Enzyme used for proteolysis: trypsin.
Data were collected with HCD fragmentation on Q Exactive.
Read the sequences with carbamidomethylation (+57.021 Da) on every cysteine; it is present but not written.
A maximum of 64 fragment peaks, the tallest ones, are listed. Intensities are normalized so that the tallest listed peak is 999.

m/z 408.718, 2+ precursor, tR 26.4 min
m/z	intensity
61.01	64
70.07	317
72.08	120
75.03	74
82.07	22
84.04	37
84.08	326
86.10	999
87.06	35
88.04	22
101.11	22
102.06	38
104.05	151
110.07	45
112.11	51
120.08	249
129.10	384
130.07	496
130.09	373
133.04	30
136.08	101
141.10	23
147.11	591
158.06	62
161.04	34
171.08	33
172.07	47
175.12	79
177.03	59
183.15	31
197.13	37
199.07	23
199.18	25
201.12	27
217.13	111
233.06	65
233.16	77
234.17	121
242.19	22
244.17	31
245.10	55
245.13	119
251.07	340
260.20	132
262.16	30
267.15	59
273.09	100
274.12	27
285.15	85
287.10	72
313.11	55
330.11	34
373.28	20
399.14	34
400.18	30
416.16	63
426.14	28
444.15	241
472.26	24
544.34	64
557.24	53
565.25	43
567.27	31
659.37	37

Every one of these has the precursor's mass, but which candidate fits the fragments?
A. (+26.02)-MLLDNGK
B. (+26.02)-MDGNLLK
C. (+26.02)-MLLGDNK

B, (+26.02)-MDGNLLK.

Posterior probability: 90%
Annotated peaks:
147.11	y1
260.20	y2
373.28	y3
244.17	y4^2
544.34	y5
659.37	y6
158.06	b1
273.09	b2
330.11	b3
444.15	b4
557.24	b5
129.10	y1-H2O
130.09	y1-NH3
242.19	y2-H2O
426.14	b4-H2O
130.07	a1
245.10	a2
416.16	a4
172.07	internal-GN
285.15	internal-GNL
287.10	internal-DGN
400.18	internal-DGNL
84.08	imm K-NH3
86.10	imm L/I
87.06	imm N
88.04	imm D
101.11	imm K
104.05	imm M